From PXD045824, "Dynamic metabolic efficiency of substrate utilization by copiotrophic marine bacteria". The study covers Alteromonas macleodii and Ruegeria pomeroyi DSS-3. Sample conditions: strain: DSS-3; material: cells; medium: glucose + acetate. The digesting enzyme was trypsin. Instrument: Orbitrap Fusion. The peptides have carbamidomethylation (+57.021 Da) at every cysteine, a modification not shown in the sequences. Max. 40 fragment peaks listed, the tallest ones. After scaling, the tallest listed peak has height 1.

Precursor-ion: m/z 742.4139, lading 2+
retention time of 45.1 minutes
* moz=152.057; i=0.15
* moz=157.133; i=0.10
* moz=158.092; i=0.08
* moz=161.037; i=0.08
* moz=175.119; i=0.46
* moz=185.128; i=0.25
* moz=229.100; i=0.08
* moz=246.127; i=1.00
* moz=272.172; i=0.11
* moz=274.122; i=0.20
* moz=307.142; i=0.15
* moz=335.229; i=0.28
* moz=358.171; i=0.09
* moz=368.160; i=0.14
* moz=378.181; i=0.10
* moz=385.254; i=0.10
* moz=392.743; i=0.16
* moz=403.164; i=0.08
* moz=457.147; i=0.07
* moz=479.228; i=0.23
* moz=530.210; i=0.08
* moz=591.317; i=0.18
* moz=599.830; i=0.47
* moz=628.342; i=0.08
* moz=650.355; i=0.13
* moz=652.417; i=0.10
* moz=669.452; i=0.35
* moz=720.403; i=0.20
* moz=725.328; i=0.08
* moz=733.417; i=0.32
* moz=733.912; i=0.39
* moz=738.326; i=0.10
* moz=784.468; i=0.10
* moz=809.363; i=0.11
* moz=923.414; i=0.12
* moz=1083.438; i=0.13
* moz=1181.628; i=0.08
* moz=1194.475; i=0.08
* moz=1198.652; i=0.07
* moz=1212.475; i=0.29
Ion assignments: y1+ 175.119; y2+ 272.172; y3+ 385.254; y5+ 669.452; y6++ 392.743; y10+ 1198.652; y10++ 599.830; y11++ 650.355; b2+ 185.128; y1-NH3+ 158.092; y10-NH3+ 1181.628; y10-NH3++ 591.317; a2+ 157.133; int. PTTDD 530.210
Suggested sequence: LATPTTDDKRLPR (prob. 99%)
Modified residues: none
Molecular formula: C63H110N20O21
Calculated monoisotopic mass: 1482.8154 Da
Cleavages seen: 7 of 12
Taxon: Ruegeria pomeroyi
Precursor neutral mass: 1482.813 Da
Looks chimeric with: CIECNACVTACK, charge 2, m/z 743.30; its peaks: b2+ 274.122; y2+ 307.142; y3+ 378.181; b3+ 403.164; y4+ 479.228; y6+ 738.326; y7+ 809.363; y9+ 1083.438; y10+ 1212.475